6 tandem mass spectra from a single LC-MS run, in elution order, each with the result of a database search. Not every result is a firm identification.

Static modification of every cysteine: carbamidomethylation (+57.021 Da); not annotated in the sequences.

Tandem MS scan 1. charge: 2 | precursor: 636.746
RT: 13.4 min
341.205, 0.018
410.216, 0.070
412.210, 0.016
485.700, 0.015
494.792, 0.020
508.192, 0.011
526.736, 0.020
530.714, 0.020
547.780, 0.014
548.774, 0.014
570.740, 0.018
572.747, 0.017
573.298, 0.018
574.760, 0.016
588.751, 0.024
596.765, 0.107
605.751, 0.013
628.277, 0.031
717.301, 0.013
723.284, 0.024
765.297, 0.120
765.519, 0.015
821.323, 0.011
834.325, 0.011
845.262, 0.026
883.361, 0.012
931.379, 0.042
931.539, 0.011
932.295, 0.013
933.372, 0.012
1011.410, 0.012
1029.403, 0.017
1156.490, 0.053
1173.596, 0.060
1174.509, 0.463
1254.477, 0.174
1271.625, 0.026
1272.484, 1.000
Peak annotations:
765.297 → y5
932.295 → y6 +S[+79.9663]
508.192 → b4
834.325 → y6-H3PO4
931.379 → y7-H3PO4
410.216 → b4-H3PO4
1272.484 → p
Interpretation: RSPS[+79.9663]PY[+79.9663]YSR (tentative, 45%) or RSPS[+79.9663]PYY[+79.9663]SR (speculative, 35%)

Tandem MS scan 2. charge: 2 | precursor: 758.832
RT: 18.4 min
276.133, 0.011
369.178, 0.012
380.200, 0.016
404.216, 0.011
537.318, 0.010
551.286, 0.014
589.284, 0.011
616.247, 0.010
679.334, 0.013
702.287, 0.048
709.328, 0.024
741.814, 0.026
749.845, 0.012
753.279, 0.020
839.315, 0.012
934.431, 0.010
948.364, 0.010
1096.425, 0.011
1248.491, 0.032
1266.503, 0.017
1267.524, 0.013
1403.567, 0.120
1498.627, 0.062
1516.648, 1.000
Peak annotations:
404.216 → y3 +QEK
551.286 → y4 +F
679.334 → y5 +Q
1266.503 → y9
1403.567 → y10 +H
702.287 → y10++
380.200 → b3 +LHE
1248.491 → y9-H2O
948.364 → b7-H2O
1096.425 → b8-NH3
1516.648 → p
Interpretation: LHEY[+79.9663]NTQFQEK (firm, 99%)
Formula: C64H94N17O24P | Share of listed intensity explained: 85% | Organism: Homo sapiens

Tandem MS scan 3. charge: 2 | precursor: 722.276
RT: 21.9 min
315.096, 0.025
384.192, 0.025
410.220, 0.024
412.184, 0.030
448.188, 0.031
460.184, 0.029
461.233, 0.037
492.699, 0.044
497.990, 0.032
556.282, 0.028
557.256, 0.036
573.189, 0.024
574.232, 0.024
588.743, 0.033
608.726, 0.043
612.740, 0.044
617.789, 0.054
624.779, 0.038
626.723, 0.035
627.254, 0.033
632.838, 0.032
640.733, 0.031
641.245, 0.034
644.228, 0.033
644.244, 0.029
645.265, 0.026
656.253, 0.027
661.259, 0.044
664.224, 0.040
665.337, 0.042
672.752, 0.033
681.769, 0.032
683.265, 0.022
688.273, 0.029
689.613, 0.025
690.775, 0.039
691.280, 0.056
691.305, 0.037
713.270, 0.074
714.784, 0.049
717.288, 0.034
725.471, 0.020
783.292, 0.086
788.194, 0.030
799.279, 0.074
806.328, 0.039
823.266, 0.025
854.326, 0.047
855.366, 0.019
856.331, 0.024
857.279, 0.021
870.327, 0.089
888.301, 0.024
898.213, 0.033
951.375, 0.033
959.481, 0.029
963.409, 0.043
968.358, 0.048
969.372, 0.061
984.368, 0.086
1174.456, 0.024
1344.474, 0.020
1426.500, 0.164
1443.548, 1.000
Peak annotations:
799.279 → y5
870.327 → y6 +A
984.368 → y7 +N
644.228 → y10++ +DGM
1344.474 → y11 +G
672.752 → y11++
460.184 → b5
574.232 → b6 +N
645.265 → b7 +A
888.301 → b8 +Y[+79.9663]
806.328 → y6-CH4SO
664.224 → y11-NH3++
627.254 → b7-H2O
713.270 → p-H2O++
1443.548 → p
Interpretation: VGDGMNAY[+79.9663]M[+15.9949]AYR (good, 90%) or VGDGMNAYM[+15.9949]AY[+79.9663]R (speculative, 10%)
Formula: C57H87N16O22PS2 | Share of listed intensity explained: 47% | Organism: Homo sapiens

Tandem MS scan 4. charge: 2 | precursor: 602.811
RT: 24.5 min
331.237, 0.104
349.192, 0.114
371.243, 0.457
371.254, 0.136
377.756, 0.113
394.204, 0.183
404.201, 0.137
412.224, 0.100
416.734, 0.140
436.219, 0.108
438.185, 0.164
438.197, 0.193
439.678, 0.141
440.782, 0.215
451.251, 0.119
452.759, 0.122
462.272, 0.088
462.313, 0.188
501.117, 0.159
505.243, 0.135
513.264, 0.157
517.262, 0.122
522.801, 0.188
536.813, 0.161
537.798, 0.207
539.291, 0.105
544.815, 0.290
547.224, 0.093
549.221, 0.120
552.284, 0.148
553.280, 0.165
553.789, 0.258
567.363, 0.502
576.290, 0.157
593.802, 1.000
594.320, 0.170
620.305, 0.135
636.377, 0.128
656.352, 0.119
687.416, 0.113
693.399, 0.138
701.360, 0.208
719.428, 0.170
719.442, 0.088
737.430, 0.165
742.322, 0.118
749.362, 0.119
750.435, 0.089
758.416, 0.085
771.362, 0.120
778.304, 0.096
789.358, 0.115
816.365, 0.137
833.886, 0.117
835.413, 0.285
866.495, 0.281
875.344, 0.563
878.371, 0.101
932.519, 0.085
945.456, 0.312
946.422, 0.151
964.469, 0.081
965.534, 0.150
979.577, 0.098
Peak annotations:
371.243 → y3 +PVR
567.363 → y5 +PV
835.413 → y7 +TS[+79.9663]
636.377 → y6-H3PO4
737.430 → y7-H3PO4
945.456 → y8-H2O
946.422 → y8-NH3
816.365 → b7-H2O
932.519 → b9-H3PO4
593.802 → p-H2O++
Interpretation: QIQTS[+79.9663]PVPVR (good, 95%)
Formula: C49H86N15O18P | Share of listed intensity explained: 28% | Organism: Homo sapiens

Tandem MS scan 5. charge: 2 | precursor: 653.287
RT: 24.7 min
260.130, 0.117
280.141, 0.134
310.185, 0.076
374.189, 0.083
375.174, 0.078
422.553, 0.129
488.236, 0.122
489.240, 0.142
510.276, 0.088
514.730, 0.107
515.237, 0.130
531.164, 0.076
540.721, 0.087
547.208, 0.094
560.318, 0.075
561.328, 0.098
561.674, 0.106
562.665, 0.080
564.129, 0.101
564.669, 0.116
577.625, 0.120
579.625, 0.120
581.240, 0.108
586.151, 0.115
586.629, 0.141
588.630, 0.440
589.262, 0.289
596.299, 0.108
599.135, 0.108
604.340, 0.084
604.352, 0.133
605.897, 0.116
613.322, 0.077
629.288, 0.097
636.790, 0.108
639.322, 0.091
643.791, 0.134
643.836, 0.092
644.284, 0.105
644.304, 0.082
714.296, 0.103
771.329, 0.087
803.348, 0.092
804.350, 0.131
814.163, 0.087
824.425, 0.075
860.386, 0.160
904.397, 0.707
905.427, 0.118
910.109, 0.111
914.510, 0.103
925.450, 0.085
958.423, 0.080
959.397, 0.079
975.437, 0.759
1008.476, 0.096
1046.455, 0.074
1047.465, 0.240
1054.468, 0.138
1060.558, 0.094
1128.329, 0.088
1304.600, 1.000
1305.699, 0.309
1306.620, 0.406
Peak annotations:
560.318 → y5
803.348 → y6 +Y[+79.9663]
904.397 → y7 +T
975.437 → y8 +A
589.262 → y10++ +MA
514.730 → y9-H2O++
644.284 → p-H2O++
375.174 → internal-MAAT
515.237 → y9-H2O++ isotope
Interpretation: GAMAATY[+79.9663]SALNR (firm, 99%)
Formula: C51H85N16O20PS | Share of listed intensity explained: 24% | Organism: Homo sapiens

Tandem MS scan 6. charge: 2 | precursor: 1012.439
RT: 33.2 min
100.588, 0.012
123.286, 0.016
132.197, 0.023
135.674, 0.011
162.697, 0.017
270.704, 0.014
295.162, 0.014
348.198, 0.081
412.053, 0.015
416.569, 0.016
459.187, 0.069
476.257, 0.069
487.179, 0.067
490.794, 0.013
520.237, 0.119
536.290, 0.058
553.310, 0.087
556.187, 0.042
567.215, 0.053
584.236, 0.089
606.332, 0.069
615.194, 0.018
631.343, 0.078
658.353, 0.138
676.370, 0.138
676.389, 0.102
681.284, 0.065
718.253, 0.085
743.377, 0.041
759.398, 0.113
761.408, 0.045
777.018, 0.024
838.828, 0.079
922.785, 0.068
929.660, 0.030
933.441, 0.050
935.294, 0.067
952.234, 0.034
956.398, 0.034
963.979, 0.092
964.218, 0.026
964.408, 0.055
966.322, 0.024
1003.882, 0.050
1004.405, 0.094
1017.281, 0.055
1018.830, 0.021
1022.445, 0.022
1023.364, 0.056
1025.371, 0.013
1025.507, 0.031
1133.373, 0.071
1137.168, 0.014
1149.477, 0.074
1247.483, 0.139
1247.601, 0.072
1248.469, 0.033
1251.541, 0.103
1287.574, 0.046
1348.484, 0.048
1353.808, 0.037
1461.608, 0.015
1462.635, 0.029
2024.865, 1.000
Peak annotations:
520.237 → y4
1247.483 → y10
1348.484 → y11 +T
1461.608 → y12 +I
838.828 → y14++ +QS
348.198 → b3 +AYL
476.257 → b4 +Q
676.370 → b6 +SI
1133.373 → y9-NH3
1149.477 → y10-H3PO4
658.353 → b6-H2O
759.398 → b7-H2O
Interpretation: AYLQSITPQGYS[+79.9663]DSEER (fair, 65%) or AYLQSITPQGY[+79.9663]SDSEER (speculative, 20%)
Organism: Homo sapiens

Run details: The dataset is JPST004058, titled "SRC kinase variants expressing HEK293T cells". The sample comes from Homo sapiens. Cleaved with trypsin.